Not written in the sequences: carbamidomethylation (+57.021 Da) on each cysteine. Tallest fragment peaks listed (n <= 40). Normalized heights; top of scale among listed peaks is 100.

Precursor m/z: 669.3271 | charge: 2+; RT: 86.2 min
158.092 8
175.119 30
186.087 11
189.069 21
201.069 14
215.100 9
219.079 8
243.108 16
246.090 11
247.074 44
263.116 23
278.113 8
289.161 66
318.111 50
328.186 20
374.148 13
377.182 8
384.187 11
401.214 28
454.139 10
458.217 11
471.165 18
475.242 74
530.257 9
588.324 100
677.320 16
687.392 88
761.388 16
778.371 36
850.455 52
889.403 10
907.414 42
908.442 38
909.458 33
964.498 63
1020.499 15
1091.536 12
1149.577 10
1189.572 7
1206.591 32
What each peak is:
y1 +R	175.12
y3 +GG	289.16
y4 +W	475.24
y5 +L	588.32
y6 +V	687.39
y7 +Y	850.46
y8 +N	964.50
y10 +GQ	1149.58
y11 +G	1206.59
b2 +MG	189.07
b3 +G	246.09
b4 +Q	374.15
y1-NH3	158.09
y4-NH3	458.22
y11-NH3	1189.57
b5-NH3	471.17
GQ internal	186.09
QN internal	243.11
NY internal	278.11
NYV internal	377.18
Assignment: MGGQNYVLWGGR (confidence 0.99)
Chemical formula: C59H88N18O16S | Theoretical neutral mass: 1336.6346 Da | Precursor mass error: +3.7 ppm | Explained intensity: 59% | Cleavages seen: 10 of 11 | Protein: Xylose isomerase (xylA, Q5LV46) | Residues: 179-190 | Species: Ruegeria pomeroyi | Precursor neutral mass: 1336.640 Da | Stretches of unproven order: none

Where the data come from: The study covers Alteromonas macleodii and Ruegeria pomeroyi DSS-3. Conditions of this sample: strain: DSS-3; material: cells; medium: glucose + acetate. Digestion: trypsin. The data come from Orbitrap Fusion.